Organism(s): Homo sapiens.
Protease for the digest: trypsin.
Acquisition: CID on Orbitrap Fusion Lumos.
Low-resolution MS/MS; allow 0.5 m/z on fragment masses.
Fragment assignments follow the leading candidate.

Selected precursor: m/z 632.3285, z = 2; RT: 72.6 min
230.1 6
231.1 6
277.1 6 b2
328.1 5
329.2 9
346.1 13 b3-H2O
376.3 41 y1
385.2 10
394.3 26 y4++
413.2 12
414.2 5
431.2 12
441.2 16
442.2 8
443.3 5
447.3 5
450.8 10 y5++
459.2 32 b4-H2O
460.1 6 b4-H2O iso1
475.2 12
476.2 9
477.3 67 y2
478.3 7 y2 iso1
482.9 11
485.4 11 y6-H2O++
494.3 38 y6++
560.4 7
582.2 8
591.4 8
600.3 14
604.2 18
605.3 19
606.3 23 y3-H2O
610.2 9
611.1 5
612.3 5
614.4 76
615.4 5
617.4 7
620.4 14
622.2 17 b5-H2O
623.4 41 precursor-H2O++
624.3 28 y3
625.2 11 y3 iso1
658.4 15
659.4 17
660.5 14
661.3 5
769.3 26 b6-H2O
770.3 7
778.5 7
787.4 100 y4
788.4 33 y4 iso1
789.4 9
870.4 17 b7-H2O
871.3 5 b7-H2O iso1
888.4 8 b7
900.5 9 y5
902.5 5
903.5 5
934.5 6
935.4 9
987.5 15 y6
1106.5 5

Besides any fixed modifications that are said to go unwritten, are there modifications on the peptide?
The answer is yes: oxidation on M6 and a TMT 6/10/11-plex tag on K8.

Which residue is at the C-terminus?
K, that is, lysine.

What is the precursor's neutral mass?
1262.642 Da, from (m/z − 1.00728) × 2.

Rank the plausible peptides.
EFSIYM(ox)TK(tmt)
P(correct): 0.99
Lower-ranked matches: n/a